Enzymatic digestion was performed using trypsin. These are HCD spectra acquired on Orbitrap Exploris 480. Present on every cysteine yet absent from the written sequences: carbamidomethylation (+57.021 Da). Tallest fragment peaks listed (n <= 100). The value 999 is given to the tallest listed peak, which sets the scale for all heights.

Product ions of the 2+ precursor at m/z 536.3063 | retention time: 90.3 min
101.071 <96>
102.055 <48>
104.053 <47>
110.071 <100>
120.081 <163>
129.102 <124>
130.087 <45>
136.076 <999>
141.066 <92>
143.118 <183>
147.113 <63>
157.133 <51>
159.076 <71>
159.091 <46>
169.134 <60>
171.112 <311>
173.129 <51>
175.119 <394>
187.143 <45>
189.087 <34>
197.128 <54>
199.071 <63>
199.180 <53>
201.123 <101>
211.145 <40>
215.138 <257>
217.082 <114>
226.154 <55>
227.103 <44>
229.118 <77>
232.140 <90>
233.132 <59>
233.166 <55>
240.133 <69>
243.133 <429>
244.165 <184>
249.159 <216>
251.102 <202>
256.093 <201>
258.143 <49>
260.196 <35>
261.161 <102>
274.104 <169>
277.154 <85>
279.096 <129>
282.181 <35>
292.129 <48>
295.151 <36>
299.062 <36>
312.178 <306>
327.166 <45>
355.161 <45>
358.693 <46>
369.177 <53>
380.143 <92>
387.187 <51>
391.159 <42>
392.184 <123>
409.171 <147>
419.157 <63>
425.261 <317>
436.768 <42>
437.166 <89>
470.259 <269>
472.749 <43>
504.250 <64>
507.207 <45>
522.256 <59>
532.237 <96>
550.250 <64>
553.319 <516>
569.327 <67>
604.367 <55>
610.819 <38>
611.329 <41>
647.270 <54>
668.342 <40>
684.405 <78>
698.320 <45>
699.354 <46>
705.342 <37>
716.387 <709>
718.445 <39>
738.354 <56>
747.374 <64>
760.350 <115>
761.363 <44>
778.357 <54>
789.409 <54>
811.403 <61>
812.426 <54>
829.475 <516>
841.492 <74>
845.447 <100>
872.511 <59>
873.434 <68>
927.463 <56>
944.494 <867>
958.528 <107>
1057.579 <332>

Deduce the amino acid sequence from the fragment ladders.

The precursor sits at m/z 536.3063 with charge 2+, so the neutral mass is 1070.598 Da.

The y series is read from the C-terminus and starts from water plus a proton (19.018):
y1 147.113: +128.095 = K
y2 244.165: +97.052 = P
y4 470.259: +226.094 = a gap consistent with E + P
y5 569.327: +99.068 = V
y6 716.387: +147.060 = F
y7 829.475: +113.088 = L/I
y8 958.528: +129.053 = E
Taking the last y ion from MH+ leaves 113.08 = L/I

Reading, N- to C-terminus: LELFV{226.094}PK (unresolved stretches are given as masses). Mass does not tell L from I, so L stands for either.

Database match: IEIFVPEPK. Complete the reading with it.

The gap of 226.094 is PE, calculated 226.095.
The peptide's calculated mass is 1070.601 Da.

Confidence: 0.99
Explained peaks: [(102.055, "imm(E)"), (120.081, "imm(F)"), (129.102, "y1-H2O+"), (130.087, "y1-NH3+"), (147.113, "y1+"), (215.138, "a2+"), (226.154, "y2-H2O+"), (243.133, "b2+"), (244.165, "y2+"), (470.259, "y4+"), (569.327, "y5+"), (716.387, "y6+"), (829.475, "y7+"), (958.528, "y8+")]
Probably co-isolated: LGTDYIDLYQIHR, 3+, precursor 536.28. Ions: b2+ 171.112, y1+ 175.119, y2+ 312.178, b4+ 387.187, y3+ 425.261, b5+ 550.250, y4+ 553.319, b7+ 778.357, y7+ 944.494, y8+ 1057.579